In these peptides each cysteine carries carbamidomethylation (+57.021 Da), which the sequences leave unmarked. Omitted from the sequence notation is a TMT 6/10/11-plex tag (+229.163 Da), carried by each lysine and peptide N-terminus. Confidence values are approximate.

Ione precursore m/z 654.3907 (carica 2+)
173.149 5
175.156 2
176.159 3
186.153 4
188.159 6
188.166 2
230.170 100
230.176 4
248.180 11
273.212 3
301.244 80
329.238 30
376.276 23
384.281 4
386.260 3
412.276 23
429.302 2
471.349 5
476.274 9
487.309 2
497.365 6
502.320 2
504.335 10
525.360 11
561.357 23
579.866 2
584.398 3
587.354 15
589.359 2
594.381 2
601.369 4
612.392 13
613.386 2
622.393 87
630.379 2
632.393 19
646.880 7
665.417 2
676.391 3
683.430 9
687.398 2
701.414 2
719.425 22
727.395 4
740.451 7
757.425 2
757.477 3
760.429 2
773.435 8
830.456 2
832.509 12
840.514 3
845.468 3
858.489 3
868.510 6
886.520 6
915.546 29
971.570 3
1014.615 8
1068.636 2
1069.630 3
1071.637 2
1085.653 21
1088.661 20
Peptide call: VM[+15.9949]LSAGQK [secure, 99%]
Modified residues: oxidation on M2
Formula: C51[13C]8H104N12[15N]2O16S
Theoretical neutral mass: 1306.7685 Da
Matched intensity: 72%
Backbone bonds with an ion: 7 of 7
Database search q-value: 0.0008
Neutral mass: 1306.767 Da
What each peak is:
230.170	tag ion
301.244	a_1
329.238	b_1
376.276	y_1
412.276	b_2-CH4SO
476.274	b_2
487.309	y_2-NH3
504.335	y_2
525.360	b_3-CH4SO
561.357	y_3
589.359	b_3
612.392	b_4-CH4SO
622.393	precursor-CH4SO++
632.393	y_4
676.391	b_4
683.430	b_5-CH4SO
701.414	y_5-H2O
719.425	y_5
740.451	b_6-CH4SO
832.509	y_6
868.510	b_7-CH4SO
915.546	y_7-CH4SO

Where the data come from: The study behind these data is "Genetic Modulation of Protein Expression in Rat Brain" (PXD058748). Sampled organism(s): Rattus norvegicus. Sample details: material: whole brain. Proteins were proteolysed with trypsin. MS instrument: Orbitrap Fusion | fragmentation: HCD.